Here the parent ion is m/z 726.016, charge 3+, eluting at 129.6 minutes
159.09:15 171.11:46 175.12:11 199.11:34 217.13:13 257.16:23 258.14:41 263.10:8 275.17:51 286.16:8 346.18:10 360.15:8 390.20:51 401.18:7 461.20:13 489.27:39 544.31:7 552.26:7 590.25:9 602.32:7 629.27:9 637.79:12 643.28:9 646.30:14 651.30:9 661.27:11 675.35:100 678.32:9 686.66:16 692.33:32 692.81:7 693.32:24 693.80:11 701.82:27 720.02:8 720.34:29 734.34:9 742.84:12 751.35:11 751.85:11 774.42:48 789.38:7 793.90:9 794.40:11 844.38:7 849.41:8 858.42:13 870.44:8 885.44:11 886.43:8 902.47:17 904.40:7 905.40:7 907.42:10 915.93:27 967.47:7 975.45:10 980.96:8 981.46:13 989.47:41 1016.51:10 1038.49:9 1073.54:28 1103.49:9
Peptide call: TPFDEAKDAQGNQVWVDQK
Probability: 99%
Lower-ranked matches: none
Chemical formula: C95H142N26O33
Calculated mass: 2175.0233 Da
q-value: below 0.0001
Observed mass: 2175.026 Da
Fragment ions: 675.35: y5; 390.20: y3; 275.17: y2; 774.42: y6; 171.11: a2; 989.47: y17²⁺; 258.14: y2-NH3; 489.27: y4; 199.11: b2; 692.33: y18³⁺; 720.34: prec-NH3³⁺; 1073.54: y9; 701.82: b13²⁺; 915.93: y16²⁺; 257.16: y2-H2O; 902.47: y7; 159.09: W immonium; 981.46: y17-NH3²⁺ isotope; 461.20: b4; 858.42: y15²⁺; 637.79: b12²⁺; 742.84: b14-NH3²⁺; 885.44: y7-NH3; 751.85: b14²⁺ isotope; 751.35: b14²⁺; 907.42: y16-NH3²⁺; 1016.51: y8; 346.18: b3; 975.45: b9; 629.27: b12-NH3²⁺; 643.28: b6-H2O; 1103.49: b10; 793.90: y14²⁺; 590.25: b5; 263.10: int. FD; 286.16: int. VW; 980.96: y17-NH3²⁺; 849.41: y15-H2O²⁺; 360.15: int. PFD; 905.40: b8 isotope; 844.38: b15²⁺; 692.81: b13-H2O²⁺; 401.18: int. WVD; 789.38: b7; 904.40: b8; 552.26: b10²⁺

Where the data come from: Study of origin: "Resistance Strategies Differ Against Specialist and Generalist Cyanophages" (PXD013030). Experimental condition: organism: Synechococcus; treatment: cyanophage infection. The proteins underwent trypsin digestion. MS2 spectra: HCD, acquired on Q Exactive.